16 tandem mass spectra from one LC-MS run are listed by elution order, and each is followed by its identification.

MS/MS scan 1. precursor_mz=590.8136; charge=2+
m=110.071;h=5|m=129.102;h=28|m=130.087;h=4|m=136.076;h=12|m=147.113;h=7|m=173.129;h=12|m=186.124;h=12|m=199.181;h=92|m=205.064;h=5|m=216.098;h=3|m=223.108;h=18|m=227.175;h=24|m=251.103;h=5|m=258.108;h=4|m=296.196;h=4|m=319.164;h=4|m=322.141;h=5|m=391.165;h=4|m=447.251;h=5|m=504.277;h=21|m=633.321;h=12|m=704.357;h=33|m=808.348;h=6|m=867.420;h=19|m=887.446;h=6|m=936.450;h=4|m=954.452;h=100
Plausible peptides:
- LISYAEGKGDK (secure)
Modifications: none | Elemental formula: C52H85N13O18 | Neutral mass: 1179.613 Da | Order not shown by the fragments: G9-D10
Assignments:
y(9) 954.452
a(2) 199.181
y(7) 704.357
y(1)-H2O 129.102
b(2) 227.175
y(5) 504.277
y(8) 867.420
internal-SY-CO 223.108
y(6) 633.321
imm Y 136.076
internal-GK 186.124
y(1) 147.113
internal-SYA 322.141
internal-SY 251.103
y(4) 447.251
b(3)-H2O 296.196
y(9)-H2O 936.450
y(3) 319.164
internal-AEG 258.108
y(1)-NH3 130.087

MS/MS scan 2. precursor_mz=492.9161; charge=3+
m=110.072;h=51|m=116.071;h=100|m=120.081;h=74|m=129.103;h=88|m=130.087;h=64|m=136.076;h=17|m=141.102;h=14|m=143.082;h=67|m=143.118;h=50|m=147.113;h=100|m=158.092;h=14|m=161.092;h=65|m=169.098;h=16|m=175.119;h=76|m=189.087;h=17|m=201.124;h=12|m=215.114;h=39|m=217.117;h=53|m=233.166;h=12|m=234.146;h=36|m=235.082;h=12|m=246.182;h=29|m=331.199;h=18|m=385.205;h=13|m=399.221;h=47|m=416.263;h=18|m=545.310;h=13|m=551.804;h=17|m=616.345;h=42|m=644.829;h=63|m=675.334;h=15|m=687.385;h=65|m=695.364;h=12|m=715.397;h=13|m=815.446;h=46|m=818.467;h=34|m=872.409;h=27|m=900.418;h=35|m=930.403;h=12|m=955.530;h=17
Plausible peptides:
- STGEFHSKDELVK (secure)
Modifications: none | Elemental formula: C64H101N17O23 | Neutral mass: 1475.726 Da | Order not shown by the fragments: G3-E4, S7-L11
Assignments:
y(1) 147.113
y(1)-H2O 129.103
imm F 120.081
a(2) 161.092
y(1)-NH3 130.087
y(11)^2+ 644.829
imm H 110.072
y(7) 818.467
y(2) 246.182
y(8) 955.530
b(2) 189.087
y(9)^2+ 551.804
y(12)^2+ 695.364

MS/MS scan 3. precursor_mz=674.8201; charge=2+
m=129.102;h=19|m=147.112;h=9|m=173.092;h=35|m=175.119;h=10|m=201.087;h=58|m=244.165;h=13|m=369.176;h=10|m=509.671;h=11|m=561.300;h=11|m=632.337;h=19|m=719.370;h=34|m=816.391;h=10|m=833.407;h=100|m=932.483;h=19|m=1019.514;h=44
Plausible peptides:
- AEESVNSASEGLR (secure)
Modifications: none | Elemental formula: C53H89N17O24 | Neutral mass: 1347.626 Da | Order not shown by the fragments: A1-E2, S9-L12
Assignments:
y(8) 833.407
b(2) 201.087
y(10) 1019.514
a(2) 173.092
y(7) 719.370
y(6) 632.337
y(9) 932.483
y(5) 561.300
y(8)-NH3 816.391
y(1) 175.119

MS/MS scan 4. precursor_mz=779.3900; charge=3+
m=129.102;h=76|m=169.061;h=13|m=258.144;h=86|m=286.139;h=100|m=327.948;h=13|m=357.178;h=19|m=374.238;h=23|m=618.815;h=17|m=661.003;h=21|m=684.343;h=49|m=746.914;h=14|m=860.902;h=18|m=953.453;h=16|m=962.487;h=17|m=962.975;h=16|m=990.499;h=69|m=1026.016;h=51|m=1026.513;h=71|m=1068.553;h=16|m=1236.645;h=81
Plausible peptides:
- [Acetyl]-SGVAGGEEDKKPAGDQSGHINLK (probable)
Modifications: acetylation on the N-terminus | Elemental formula: C97H158N30O37 | Neutral mass: 2335.148 Da | Order not shown by the fragments: S1-V3, G5-D9, P12-A13, G14-I20, N21-K23
Assignments:
b(3) 286.139
a(3) 258.144
y(12) 1236.645
y(1)-H2O 129.102
y(20)^2+ isotope 1026.513
y(19)^2+ 990.499
y(20)^2+ 1026.016
y(20)^3+ 684.343
y(3) 374.238
b(4) 357.178
y(12)^2+ 618.815
y(18)-NH3^2+ 953.453
y(10) 1068.553
y(14)^2+ 746.914
b(2)-H2O 169.061

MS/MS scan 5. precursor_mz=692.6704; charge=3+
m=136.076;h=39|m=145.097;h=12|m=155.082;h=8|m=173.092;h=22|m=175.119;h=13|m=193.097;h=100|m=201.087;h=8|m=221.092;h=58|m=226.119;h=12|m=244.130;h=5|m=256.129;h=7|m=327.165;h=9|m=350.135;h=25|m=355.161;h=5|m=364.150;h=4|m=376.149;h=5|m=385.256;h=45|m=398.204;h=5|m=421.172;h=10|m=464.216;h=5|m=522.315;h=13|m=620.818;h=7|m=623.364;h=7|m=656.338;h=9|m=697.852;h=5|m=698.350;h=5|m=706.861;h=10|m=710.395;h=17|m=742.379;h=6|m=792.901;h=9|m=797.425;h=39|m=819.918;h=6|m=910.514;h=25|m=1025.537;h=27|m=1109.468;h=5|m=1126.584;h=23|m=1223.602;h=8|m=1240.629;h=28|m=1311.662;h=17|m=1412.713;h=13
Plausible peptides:
- GYEAATATANTDLSSTHPIR (secure)
Modifications: none | Elemental formula: C87H138N26O33 | Neutral mass: 2074.989 Da | Order not shown by the fragments: G1-Y2, P18-I19
Assignments:
a(2) 193.097
b(2) 221.092
y(3) 385.256
imm Y 136.076
y(7) 797.425
y(11) 1240.629
y(9) 1025.537
b(3) 350.135
y(8) 910.514
y(10) 1126.584
internal-AT 173.092
y(6) 710.395
y(12) 1311.662
y(4) 522.315
y(1) 175.119
y(13) 1412.713
internal-AAT-H2O 226.119
internal-AT-CO 145.097
y(13)^2+ 706.861
b(4) 421.172
y(15)^2+ 792.901
y(12)^2+ 656.338
internal-AT-H2O 155.082
internal-EA 201.087
y(11)-NH3 1223.602
y(11)^2+ 620.818
y(5) 623.364
y(14)^2+ 742.379
y(13)-NH3^2+ 698.350
internal-AAT 244.130
y(13)-H2O^2+ 697.852
internal-YEA 364.150

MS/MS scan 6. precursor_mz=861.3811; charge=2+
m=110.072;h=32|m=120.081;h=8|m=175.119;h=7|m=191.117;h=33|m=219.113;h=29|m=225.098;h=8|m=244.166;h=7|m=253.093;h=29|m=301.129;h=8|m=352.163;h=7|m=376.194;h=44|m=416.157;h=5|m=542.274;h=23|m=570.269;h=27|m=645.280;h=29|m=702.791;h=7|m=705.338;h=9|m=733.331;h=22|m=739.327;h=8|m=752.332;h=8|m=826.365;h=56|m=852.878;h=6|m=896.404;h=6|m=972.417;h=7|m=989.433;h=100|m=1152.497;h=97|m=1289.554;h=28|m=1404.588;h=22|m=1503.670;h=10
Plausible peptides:
- AFVDHYYSTFDSNR (secure)
Modifications: none | Elemental formula: C78H104N20O25 | Neutral mass: 1720.748 Da | Order not shown by the fragments: A1-F2, T9-D11, S12-N13
Assignments:
y(8) 989.433
y(9) 1152.497
y(7) 826.365
y(3) 376.194
a(2) 191.117
imm H 110.072
y(10)^2+ 645.280
internal-DH 253.093
b(2) 219.113
y(10) 1289.554
b(5) 570.269
a(5) 542.274
y(11) 1404.588
b(6) 733.331
y(12) 1503.670
a(6) 705.338
imm F 120.081
internal-DH-CO 225.098
y(12)^2+ 752.332
y(6) 739.327
internal-HY 301.129
y(8)-NH3 972.417
internal-VDH 352.163
y(11)^2+ 702.791
y(1) 175.119
b(7) 896.404
precursor-NH3^2+ 852.878
internal-DHY 416.157

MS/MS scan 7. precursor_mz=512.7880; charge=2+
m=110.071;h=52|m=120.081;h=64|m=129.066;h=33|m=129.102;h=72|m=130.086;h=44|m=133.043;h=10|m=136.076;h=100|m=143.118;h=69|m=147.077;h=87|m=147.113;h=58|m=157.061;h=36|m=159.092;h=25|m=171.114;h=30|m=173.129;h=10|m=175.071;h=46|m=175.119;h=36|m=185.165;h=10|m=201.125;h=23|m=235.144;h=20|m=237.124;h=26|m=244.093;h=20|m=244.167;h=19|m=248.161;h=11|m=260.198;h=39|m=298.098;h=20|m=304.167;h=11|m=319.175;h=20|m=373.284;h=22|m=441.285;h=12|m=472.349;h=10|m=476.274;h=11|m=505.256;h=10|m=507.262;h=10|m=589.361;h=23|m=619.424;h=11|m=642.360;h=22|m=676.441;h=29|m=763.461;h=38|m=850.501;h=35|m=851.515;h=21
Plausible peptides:
- SSSSGFVLLK (secure)
Modifications: none | Elemental formula: C46H77N11O15 | Neutral mass: 1023.561 Da | Order not shown by the fragments: none
Assignments:
a(2) 147.077
y(1)-H2O 129.102
imm F 120.081
y(1) 147.113
b(2) 175.071
y(1)-NH3 130.086
y(2) 260.198
y(7) 763.461
b(2)-H2O 157.061
y(8) 850.501
y(6) 676.441
y(3) 373.284
b(3)-H2O 244.093
y(5) 619.424
internal-GFV 304.167
y(4) 472.349

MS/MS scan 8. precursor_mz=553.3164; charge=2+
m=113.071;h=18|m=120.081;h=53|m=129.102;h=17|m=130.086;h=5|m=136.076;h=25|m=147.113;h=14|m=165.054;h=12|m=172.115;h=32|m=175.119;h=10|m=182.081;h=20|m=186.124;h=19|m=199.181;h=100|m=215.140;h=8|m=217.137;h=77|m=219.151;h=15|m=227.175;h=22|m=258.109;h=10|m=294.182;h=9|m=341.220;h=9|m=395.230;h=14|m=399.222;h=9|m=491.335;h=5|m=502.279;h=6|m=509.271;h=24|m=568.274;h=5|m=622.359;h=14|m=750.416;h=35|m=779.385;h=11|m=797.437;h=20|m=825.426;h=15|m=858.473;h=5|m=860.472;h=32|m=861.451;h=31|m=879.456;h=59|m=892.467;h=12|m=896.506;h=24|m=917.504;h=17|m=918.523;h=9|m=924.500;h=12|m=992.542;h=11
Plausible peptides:
- LLEGALNTFK (secure)
Modifications: none | Elemental formula: C51H84N12O15 | Neutral mass: 1104.618 Da | Order not shown by the fragments: G4-A5
Assignments:
a(2) 199.181
y(8) 879.456
imm F 120.081
y(7) 750.416
y(8)-H2O 861.451
y(4) 509.271
b(2) 227.175
y(1)-H2O 129.102
y(5) 622.359
y(3) 395.230
y(1) 147.113
y(9) 992.542
internal-EGA 258.109
y(2) 294.182
y(1)-NH3 130.086

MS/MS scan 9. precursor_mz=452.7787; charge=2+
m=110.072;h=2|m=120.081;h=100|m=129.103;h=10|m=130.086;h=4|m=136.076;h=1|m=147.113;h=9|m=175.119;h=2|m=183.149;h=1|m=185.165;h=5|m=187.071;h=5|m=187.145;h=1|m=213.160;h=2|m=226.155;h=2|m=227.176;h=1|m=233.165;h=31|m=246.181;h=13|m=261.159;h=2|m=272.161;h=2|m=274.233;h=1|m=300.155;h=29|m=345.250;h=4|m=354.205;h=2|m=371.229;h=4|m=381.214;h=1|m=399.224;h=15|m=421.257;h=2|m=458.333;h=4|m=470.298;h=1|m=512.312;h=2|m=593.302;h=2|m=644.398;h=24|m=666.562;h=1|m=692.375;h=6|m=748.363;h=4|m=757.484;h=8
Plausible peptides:
- FLGELVVK (secure)
Modifications: none | Elemental formula: C44H73N9O11 | Neutral mass: 903.543 Da | Order not shown by the fragments: G3-E4
Assignments:
imm F 120.081
a(2) 233.165
internal-LGE 300.155
y(6) 644.398
internal-GELV 399.224
y(2) 246.181
y(1)-H2O 129.103
y(1) 147.113
y(7) 757.484
internal-LV-CO 185.165
internal-GE 187.071
y(3) 345.250
y(4) 458.333
y(1)-NH3 130.086
b(2) 261.159
internal-LV 213.160

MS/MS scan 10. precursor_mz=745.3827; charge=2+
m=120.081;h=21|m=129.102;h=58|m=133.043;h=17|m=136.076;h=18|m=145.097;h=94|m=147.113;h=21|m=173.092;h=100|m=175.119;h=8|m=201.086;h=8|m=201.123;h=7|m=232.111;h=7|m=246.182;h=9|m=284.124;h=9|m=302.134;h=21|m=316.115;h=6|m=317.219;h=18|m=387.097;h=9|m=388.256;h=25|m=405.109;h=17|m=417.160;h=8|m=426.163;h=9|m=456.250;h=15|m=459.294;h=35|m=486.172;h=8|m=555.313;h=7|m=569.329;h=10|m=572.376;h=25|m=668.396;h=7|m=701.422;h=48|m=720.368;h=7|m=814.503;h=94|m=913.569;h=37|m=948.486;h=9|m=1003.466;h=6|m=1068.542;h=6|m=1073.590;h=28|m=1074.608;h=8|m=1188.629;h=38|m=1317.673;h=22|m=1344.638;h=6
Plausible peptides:
- TAEDC[Carbamidomethyl]VIEIAAAVK (secure)
Modifications: carbamidomethylation on C5 | Elemental formula: C63H108N16O23S | Neutral mass: 1488.751 Da | Order not shown by the fragments: T1-A2
Assignments:
b(2) 173.092
y(8) 814.503
a(2) 145.097
y(1)-H2O 129.102
y(7) 701.422
y(11) 1188.629
y(9) 913.569
y(5) 459.294
y(10) 1073.590
y(4) 388.256
y(6) 572.376
y(12) 1317.673
b(3) 302.134
y(1) 147.113
y(3) 317.219
imm C(cam) 133.043
internal-EDC[Carbamidomethyl] 405.109
internal-EDC[Carbamidomethyl]-H2O 387.097
y(2) 246.182
b(3)-H2O 284.124
b(4) 417.160
internal-AE 201.086
internal-AED 316.115

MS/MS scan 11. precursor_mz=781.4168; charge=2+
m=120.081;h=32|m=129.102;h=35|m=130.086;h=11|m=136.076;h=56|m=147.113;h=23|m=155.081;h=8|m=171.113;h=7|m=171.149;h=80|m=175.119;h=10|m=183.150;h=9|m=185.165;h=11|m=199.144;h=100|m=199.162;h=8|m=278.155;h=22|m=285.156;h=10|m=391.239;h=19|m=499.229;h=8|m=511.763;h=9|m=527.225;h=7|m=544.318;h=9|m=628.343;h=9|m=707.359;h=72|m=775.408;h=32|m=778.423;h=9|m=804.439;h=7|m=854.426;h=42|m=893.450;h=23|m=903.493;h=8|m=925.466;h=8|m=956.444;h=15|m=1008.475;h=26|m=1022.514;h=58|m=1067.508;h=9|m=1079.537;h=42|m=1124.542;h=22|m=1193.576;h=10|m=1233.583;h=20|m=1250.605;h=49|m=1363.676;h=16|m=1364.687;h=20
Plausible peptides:
- VVIGNGPAFGC[Carbamidomethyl]VLMK (secure)
Modifications: carbamidomethylation on C11 | Elemental formula: C70H116N18O18S2 | Neutral mass: 1560.819 Da | Order not shown by the fragments: G10-V12
Assignments:
b(2) 199.144
a(2) 171.149
y(6) 707.359
y(9) 1022.514
y(12) 1250.605
y(7) 854.426
y(10) 1079.537
y(1)-H2O 129.102
imm F 120.081
y(1) 147.113
y(2) 278.155
y(13) isotope 1364.687
y(12)-NH3 1233.583
y(3) 391.239
y(13) 1363.676
y(1)-NH3 130.086
internal-IGN 285.156
y(11) 1193.576
y(9)^2+ 511.763
internal-GP 155.081
y(8) 925.466
internal-IG 171.113

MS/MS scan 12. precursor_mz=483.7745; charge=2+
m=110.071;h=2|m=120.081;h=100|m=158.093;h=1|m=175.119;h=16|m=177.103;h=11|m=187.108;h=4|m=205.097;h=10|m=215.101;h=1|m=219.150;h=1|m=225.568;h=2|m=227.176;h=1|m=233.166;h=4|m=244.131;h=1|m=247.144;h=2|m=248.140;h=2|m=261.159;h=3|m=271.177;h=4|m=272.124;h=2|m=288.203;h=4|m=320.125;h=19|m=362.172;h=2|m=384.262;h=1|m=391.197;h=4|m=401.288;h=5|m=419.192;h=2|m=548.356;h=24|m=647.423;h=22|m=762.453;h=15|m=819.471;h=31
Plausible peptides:
- FGDVFLLR (secure)
Modifications: none | Elemental formula: C47H71N11O11 | Neutral mass: 965.534 Da | Order not shown by the fragments: none
Assignments:
imm F 120.081
y(7) 819.471
y(4) 548.356
y(5) 647.423
b(3) 320.125
y(1) 175.119
y(6) 762.453
a(2) 177.103
b(2) 205.097
y(3) 401.288
y(2)-NH3 271.177
a(4) 391.197
internal-FL-CO 233.166
internal-DV-CO 187.108
y(2) 288.203
internal-FL 261.159
b(4) 419.192
internal-GDV 272.124
internal-VF 247.144
internal-DVF 362.172
internal-VF-CO 219.150
y(1)-NH3 158.093
internal-DV 215.101
y(3)-NH3 384.262
internal-LL 227.176

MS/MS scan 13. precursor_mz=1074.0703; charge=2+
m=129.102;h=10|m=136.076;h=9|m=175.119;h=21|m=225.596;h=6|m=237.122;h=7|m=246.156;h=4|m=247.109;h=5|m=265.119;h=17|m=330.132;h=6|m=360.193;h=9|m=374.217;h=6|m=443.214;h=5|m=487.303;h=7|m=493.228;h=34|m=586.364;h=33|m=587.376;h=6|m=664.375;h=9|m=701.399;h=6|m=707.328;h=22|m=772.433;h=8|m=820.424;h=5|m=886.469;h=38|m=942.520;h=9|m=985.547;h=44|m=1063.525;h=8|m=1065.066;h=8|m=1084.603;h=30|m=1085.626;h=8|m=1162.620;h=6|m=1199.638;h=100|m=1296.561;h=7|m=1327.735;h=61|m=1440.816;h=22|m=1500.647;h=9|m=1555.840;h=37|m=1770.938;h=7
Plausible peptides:
- YTLDVDLKDVVNADVLQAR (secure)
Modifications: none | Elemental formula: C94H155N25O32 | Neutral mass: 2146.126 Da | Order not shown by the fragments: Y1-T2, L3-D4
Assignments:
y(11) 1199.638
y(12) 1327.735
y(9) 985.547
y(8) 886.469
y(14) 1555.840
b(4) 493.228
y(5) 586.364
y(10) 1084.603
b(6) 707.328
y(13) 1440.816
y(1) 175.119
b(2) 265.119
imm Y 136.076
b(3)-H2O 360.193
y(12)^2+ 664.375
b(9) 1063.525
precursor-H2O^2+ 1065.066
y(7) 772.433
a(2) 237.122
y(4) 487.303
y(6) 701.399
b(10) 1162.620
y(3) 374.217
internal-DVD 330.132
internal-LDVD 443.214
b(7) 820.424
b(2)-H2O 247.109
y(2) 246.156

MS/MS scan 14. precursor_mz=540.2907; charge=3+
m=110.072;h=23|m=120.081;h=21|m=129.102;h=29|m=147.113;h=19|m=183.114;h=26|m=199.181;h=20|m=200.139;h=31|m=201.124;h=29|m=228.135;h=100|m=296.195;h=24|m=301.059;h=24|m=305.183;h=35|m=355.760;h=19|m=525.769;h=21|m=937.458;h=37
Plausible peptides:
- LNILDLSHNFFTGK (probable)
Modifications: none | Elemental formula: C75H115N19O21 | Neutral mass: 1617.850 Da | Order not shown by the fragments: L1-N2, I3-D5, S7-F11, T12-G13
Assignments:
b(2) 228.135
y(8) 937.458
y(3) 305.183
a(2) 200.139
internal-LS 201.124
y(1)-H2O 129.102
internal-LS-H2O 183.114
imm H 110.072
y(9)^2+ 525.769
imm F 120.081
y(1) 147.113

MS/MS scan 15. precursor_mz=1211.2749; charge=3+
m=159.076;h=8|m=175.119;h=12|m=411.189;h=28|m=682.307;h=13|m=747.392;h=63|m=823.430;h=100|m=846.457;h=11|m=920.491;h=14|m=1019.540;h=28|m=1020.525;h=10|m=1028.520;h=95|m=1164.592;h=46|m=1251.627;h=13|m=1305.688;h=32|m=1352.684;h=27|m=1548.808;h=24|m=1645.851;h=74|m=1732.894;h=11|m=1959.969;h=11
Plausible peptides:
- SPPNPNSLIVSAQPSSPPESPPVTSGGGFVPAAWFR (probable)
Modifications: none | Elemental formula: C165H247N43O50 | Neutral mass: 3630.803 Da | Order not shown by the fragments: S1-I9, S11-Q13, P14-S16, P17-E19, P22-V23, G26-F29, P31-F35
Assignments:
y(16)^2+ 823.430
y(20)^2+ 1028.520
y(16) 1645.851
y(6) 747.392
y(11) 1164.592
b(13) 1305.688
b(10) 1019.540
internal-SPPE 411.189
y(13) 1352.684
y(15) 1548.808
b(9) 920.491
y(12) 1251.627
y(1) 175.119
y(17) 1732.894
y(7) 846.457
internal-SA 159.076

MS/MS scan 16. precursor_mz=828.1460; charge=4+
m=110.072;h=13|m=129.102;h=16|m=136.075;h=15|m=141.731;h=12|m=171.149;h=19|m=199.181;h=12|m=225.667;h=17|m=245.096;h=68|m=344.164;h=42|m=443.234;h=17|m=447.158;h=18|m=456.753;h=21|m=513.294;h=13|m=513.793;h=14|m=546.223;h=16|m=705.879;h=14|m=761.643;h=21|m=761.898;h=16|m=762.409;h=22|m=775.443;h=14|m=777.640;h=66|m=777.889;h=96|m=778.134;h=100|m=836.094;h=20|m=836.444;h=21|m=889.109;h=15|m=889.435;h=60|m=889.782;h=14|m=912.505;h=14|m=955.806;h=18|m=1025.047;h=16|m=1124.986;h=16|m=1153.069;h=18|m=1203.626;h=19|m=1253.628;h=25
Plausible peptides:
- SDPM[Oxidation]VVC[Carbamidomethyl]SIEESGEHIIAGAGELHLEIC[Carbamidomethyl]LK (probable)
Modifications: oxidation on M4, carbamidomethylation on C7 and carbamidomethylation on C28 | Elemental formula: C140H229N37O49S3 | Neutral mass: 3308.555 Da | Order not shown by the fragments: S1-D2, P3-M4, C7-I9, E10-I16, A18-E22, L25-K30
Assignments:
y(28)^4+ 2nd isotope 778.134
y(28)^4+ isotope 777.889
y(28)^4+ 777.640
y(14)^2+ 762.409
y(7)^2+ 456.753
y(21)^2+ 1153.069
b(4) 447.158
b(5) 546.223
y(1)-H2O 129.102
y(24)^3+ 889.109
y(7) 912.505
y(8)^2+ isotope 513.793
y(13)^2+ 705.879
y(6) 775.443
y(8)^2+ 513.294
imm H 110.072

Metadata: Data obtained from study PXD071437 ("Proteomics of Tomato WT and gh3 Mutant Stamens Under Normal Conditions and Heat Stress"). The biological source of the sample is Solanum lycopersicum. Proteomes of tomato Micro-Tom wild type and gh3 mutant stamens are compared. Stamens from 10 mm buds were sampled under normal conditions and after 5 days of heat stress. The design tests genotype and heat effects. Sample conditions: strain: Micro-Tom; material: stamens from 10 mm floral buds. Peptides were generated by digestion with trypsin. Instrument = Q Exactive.